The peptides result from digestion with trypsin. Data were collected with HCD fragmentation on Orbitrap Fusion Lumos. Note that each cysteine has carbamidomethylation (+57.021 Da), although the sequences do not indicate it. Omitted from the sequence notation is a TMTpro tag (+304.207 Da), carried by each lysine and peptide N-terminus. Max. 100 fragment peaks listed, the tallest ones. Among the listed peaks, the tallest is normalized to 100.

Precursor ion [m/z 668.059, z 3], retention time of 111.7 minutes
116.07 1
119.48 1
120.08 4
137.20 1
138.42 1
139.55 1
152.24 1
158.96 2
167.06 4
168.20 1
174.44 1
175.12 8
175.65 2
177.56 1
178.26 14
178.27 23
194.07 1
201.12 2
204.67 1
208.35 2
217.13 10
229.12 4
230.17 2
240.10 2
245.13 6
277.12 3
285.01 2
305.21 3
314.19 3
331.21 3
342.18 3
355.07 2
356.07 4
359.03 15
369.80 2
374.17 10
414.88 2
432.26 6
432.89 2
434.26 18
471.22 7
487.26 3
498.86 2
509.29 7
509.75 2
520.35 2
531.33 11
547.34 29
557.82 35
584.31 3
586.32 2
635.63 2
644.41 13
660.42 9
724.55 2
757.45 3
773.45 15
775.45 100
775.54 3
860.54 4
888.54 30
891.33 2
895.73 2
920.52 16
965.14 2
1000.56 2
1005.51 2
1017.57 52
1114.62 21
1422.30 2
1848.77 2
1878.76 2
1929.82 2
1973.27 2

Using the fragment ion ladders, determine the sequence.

The precursor ion at m/z 668.059 carries charge 3+, so its neutral mass is 2001.155 Da.

The y-ion series, read from the C-terminus, with a start of 19.018 (water plus a proton):
y1 175.12: +156.10 = R
y 331.21: +156.09 = a gap consistent with R, or G + V
y 432.26: +101.05 = T
y 531.33: +99.07 = V
y 644.41: +113.08 = L/I
y 773.45: +129.04 = E
y 920.52: +147.07 = F
y 1017.57: +97.05 = P
y 1114.62: +97.05 = P
Final y -> MH+: 887.54 = a gap, left open

b series from the N-terminal end, starting value H+ (1.007):
b1 434.26: +433.25 = E with the terminal +304.21
b2 547.34: +113.08 = L/I
b3 660.42: +113.08 = L/I
b4 775.45: +115.03 = D
b5 888.54: +113.09 = L/I

That gives ELLDLPPFELVT[156.09 Da]R; these steps do not settle the rest. L stands for leucine or isoleucine, which have the same mass.

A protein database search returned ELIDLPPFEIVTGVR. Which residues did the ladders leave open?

156.09 Da is GV, whose residues add up to 156.090.
Its calculated mass is 2001.147 Da, and the precursor gives 2001.155.

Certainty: 99%
Identified fragments: imm(F) (120.08), y1 (175.12), int(VT) (201.12), int(PF-CO) (217.13), int(ID) (229.12), int(PF) (245.13), int(FE) (277.12), whole tag (305.21), y3-NH3 (314.19), y3 (331.21), int(PPF) (342.18), int(PFE) (374.17), y4 (432.26), b1 (434.26), int(PPFE) (471.22), int(PFEI) (487.26), y9++ (509.29), y5 (531.33), b2 (547.34), y10++ (557.82), int(PPFEI) (584.31), int(PFEIV) (586.32), y6 (644.41), b3 (660.42), b4-H2O (757.45), y7 (773.45), b4 (775.45), a5 (860.54), b5 (888.54), y8 (920.52), y9 (1017.57), y10 (1114.62)